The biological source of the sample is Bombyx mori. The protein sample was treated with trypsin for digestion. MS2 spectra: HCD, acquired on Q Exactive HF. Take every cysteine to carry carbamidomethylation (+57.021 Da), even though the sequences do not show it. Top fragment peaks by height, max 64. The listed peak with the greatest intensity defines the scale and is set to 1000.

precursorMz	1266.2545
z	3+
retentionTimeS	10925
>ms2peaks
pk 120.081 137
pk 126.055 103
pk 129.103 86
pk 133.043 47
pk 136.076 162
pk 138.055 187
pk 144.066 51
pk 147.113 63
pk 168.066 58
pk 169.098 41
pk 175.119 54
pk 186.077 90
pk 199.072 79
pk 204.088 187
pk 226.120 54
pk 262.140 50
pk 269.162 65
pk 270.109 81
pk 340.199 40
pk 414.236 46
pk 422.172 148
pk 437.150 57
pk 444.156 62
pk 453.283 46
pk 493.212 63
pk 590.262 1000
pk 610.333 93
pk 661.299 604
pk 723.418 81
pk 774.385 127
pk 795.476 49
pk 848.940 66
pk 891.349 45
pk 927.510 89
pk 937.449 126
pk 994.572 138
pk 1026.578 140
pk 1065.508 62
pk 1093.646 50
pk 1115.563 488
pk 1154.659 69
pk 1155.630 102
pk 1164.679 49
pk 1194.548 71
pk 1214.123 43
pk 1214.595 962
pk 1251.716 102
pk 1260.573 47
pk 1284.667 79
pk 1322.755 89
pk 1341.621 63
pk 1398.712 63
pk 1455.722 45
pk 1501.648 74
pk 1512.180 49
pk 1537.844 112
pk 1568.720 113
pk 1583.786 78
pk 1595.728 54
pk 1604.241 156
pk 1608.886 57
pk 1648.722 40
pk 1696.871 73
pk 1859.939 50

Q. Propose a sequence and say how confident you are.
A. RPLQDIGFVEENGQLYCEFCFEQYIAPACDK, 99%

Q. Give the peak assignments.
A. imm. F 120.081, y1-H2O 129.103, imm. C(cam) 133.043, imm. Y 136.076, y1 147.113, internal-AP 169.098, b3-H2O(2+) 175.119, y2 262.140, y3 422.172, internal-CEF 437.150, internal-PACD 444.156, y4 493.212, y5 590.262, b5 610.333, y6 661.299, b6 723.418, y7 774.385, b15(2+) 848.940, b8 927.510, y8 937.449, b9 1026.578, y9 1065.508, b10 1155.630, y10 1194.548, precursor-NH3(3+) 1260.573, b11 1284.667, y11 1341.621, b12 1398.712, b13 1455.722, y12 1501.648, b24(2+) 1512.180, b25(2+) 1568.720, b14 1583.786, b26-NH3(2+) 1595.728, b26(2+) 1604.241, y13 1648.722, b15 1696.871, b16 1859.939

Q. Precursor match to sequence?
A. The theoretical value, m/z 1266.2409, yields a relative error of +10.8 ppm.

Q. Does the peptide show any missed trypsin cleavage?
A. No, none.